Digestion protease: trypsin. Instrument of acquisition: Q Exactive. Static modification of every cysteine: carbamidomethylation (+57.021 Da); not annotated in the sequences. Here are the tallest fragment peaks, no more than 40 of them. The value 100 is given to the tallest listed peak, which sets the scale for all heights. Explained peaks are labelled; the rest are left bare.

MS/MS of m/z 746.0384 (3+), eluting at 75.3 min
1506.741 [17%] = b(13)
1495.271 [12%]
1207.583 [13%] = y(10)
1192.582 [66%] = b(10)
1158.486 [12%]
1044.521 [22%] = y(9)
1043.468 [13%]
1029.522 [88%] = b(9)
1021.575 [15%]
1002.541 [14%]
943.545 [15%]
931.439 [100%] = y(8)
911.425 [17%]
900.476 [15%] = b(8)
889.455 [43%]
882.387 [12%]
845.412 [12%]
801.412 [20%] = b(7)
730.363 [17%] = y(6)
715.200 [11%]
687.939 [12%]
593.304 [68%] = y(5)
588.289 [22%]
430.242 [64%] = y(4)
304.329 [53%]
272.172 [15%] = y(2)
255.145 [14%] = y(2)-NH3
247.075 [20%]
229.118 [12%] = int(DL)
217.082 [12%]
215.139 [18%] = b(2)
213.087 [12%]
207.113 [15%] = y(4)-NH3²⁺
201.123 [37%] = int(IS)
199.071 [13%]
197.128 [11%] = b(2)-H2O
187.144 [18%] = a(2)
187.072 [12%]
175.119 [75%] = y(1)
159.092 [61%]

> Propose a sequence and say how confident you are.
TISRDDLVEYISNHYSAPR
Match confidence: 99%

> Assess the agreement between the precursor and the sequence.
The theoretical m/z is 746.0379, which gives an error of +0.6 ppm.

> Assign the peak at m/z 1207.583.
At m/z 1207.583 the ion is y(10), which denotes the last 10 residues (YISNHYSAPR), charge 1+.

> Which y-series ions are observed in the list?
y1, y2, y4, y5, y6, y8, y9 and y10.